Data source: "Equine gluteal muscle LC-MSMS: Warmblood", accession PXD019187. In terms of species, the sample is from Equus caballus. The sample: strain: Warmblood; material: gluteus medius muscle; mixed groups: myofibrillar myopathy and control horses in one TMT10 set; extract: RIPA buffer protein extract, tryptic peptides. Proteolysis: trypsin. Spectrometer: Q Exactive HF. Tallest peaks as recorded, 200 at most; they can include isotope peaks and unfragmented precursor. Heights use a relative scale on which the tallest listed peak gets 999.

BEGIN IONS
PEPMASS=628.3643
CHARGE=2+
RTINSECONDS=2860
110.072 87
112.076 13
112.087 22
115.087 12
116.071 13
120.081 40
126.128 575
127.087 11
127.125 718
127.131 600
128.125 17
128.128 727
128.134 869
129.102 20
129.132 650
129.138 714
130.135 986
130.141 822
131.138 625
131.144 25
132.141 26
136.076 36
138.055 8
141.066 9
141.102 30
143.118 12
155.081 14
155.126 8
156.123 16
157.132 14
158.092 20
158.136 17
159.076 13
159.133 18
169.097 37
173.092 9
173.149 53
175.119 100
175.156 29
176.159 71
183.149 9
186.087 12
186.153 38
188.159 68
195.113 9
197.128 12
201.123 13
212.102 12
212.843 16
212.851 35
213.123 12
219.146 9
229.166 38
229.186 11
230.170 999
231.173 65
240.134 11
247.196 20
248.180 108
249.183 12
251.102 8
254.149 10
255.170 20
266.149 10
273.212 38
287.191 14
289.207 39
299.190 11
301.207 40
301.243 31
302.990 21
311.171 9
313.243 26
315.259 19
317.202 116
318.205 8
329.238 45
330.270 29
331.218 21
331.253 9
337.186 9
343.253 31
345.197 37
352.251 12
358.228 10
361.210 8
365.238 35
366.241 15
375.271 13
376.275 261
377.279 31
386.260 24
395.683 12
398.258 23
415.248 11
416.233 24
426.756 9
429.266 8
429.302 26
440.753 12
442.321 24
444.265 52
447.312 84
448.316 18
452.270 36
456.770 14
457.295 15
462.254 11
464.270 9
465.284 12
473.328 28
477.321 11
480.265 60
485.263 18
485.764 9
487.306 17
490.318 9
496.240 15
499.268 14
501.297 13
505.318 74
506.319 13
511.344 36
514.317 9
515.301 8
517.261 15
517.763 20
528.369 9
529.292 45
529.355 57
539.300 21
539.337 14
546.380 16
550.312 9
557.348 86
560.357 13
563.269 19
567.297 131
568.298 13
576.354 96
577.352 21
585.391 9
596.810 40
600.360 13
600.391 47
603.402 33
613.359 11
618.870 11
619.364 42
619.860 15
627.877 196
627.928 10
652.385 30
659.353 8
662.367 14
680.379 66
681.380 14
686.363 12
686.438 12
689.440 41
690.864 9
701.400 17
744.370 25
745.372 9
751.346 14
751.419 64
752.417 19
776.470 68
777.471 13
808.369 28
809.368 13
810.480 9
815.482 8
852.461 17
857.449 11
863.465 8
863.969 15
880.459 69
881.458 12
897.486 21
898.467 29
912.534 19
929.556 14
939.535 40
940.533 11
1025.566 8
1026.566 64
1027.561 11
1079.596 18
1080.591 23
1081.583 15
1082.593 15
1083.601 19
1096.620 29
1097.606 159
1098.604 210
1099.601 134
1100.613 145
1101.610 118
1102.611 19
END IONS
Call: (+229.16)-SYSLAEK(+229.16)
P(correct): 99%
PTMs: a TMT 6/10/11-plex tag on the N-terminus and a TMT 6/10/11-plex tag on K7; Intensity explained: 70%; Bond coverage: 6 of 6; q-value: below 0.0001; Protein match: Cardiomyopathy-associated protein 5 (CMYA5, A0A3Q2HGQ7); Location: 2788-2794; Precursor neutral mass: 1254.714 Da
Peak labels: tag ion (230.170), tag reporter (130.135), tag reporter (128.134), tag reporter (130.141), tag reporter (128.128), tag reporter (127.125), tag reporter (129.138), tag reporter (129.132), tag reporter (131.138), tag reporter (127.131), tag reporter (126.128), y1 (376.275), b3 (567.297), b1 (317.202), y3 (576.354), y2 (505.318), b6 (880.459), y5 (776.470), b4 (680.379), tag ion+i (231.173), b5 (751.419), b2 (480.265), precursor-H2O²⁺ (619.364), y4 (689.440), y6 (939.535), a1 (289.207), immonium Y (136.076), a2 (452.270), y1+i (377.279), a4 (652.385), tag reporter+i (132.141), tag reporter (131.144), a3 (539.300), b5+i (752.417), tag reporter (128.125), a6 (852.461), y2-H2O (487.306), precursor-H2O²⁺+i (619.860), b4-H2O (662.367), b4+i (681.380), b3+i (568.298), y5+i (777.471), y2+i (506.319), b6+i (881.458), y6+i (940.533), b2-H2O (462.254), b1+i (318.205)